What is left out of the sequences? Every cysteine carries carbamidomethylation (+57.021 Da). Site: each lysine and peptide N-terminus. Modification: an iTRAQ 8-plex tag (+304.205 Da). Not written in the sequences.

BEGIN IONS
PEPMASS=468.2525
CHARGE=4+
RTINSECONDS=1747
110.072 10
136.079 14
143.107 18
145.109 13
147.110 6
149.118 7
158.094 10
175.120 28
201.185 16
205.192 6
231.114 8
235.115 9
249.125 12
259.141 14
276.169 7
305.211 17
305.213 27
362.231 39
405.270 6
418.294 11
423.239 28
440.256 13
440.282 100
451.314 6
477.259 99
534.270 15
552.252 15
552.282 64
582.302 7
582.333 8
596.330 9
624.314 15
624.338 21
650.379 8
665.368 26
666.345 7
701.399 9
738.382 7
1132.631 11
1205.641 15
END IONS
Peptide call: GDFNYLEEFK (confidence 60%)
Measured neutral mass: 1868.981 Da
Matched peaks: 136.079 is immonium Y, 305.213 is cleaved tag, 362.231 is b1, 451.314 is y1, 477.259 is b2, 596.330 is a3, 624.338 is b3, 738.382 is b4, 1132.631 is y6

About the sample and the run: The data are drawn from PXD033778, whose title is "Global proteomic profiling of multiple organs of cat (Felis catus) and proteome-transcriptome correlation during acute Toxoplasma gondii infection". The sample analysed here came from Felis catus. The protease here was trypsin. Acquired on TripleTOF 5600.